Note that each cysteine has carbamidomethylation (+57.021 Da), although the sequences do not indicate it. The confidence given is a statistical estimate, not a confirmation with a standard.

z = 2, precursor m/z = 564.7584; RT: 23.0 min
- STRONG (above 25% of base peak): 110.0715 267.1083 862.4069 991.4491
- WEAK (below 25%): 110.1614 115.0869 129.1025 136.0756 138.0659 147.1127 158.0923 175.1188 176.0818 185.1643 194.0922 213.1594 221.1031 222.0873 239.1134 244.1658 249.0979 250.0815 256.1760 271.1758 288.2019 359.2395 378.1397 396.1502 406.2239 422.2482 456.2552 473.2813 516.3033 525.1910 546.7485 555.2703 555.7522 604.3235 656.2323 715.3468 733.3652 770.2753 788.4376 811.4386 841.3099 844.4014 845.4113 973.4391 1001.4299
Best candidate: HMNSM(+15.99)SHLR
Confidence: 0.40
Next best: HM(+15.99)NSMSHLR 0.40; something unlisted 0.20
These differ only in where the modification sits.
Protein match: Inner nuclear membrane protein Man1 (LEMD3, Q9Y2U8) | Position in protein: 891-899 | Precursor neutral mass: 1127.502 Da
Annotation, taking the likeliest candidate:
110.0715 imm H
991.4491 y8+
175.1188 y1+
555.7522 precursor-H2O++
973.4391 y8-H2O+
841.3099 b7+
158.0923 y1-NH3+
288.2019 y2+
271.1758 y2-NH3+

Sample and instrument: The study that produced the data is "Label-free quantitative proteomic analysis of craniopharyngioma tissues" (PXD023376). The sample analysed here came from Homo sapiens. Frozen tumor tissue digested with trypsin; label-free nanoLC-MS/MS on Ultimate 3000 RSLC with EASY-Spray C18 50 cm column coupled to Q Exactive Plus, data-dependent top-15 HCD acquisition. Recorded for this sample: material: tumor tissue; clinical group: papillary craniopharyngioma. Digestion protease: trypsin. Fragmentation by HCD; spectra measured on Q Exactive Plus.